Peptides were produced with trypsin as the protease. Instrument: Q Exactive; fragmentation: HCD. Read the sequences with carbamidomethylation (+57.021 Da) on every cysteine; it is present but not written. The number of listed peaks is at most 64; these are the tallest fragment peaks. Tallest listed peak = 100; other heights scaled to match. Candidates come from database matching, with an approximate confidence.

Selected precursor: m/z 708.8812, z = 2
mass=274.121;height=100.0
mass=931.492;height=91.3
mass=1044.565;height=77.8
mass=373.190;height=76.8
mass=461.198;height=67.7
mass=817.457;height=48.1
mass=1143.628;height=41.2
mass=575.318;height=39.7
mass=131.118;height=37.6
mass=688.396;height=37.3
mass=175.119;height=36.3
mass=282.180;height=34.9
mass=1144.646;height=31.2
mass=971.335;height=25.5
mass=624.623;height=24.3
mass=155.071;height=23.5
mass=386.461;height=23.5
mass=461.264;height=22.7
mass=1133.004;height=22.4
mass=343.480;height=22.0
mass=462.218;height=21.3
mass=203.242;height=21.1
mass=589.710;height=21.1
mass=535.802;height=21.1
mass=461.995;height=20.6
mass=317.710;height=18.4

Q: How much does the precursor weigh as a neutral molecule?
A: 1415.748 Da; that is (m/z − 1.00728) times 2.

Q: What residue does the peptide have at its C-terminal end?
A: The residue is arginine (R).

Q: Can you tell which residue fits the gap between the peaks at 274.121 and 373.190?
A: The two peaks differ by 99.069; this matches valine (V), residue mass 99.068.

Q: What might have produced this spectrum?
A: LCVLNEILGTER (99%)

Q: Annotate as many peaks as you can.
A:
175.119: y1+
274.121: b2+
373.190: b3+
575.318: y5+
688.396: y6+
817.457: y7+
931.492: y8+
1044.565: y9+
1143.628: y10+

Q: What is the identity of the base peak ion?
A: The ion at m/z 274.121 is b2+, corresponding to the first 2 residues (LC), charge 1+.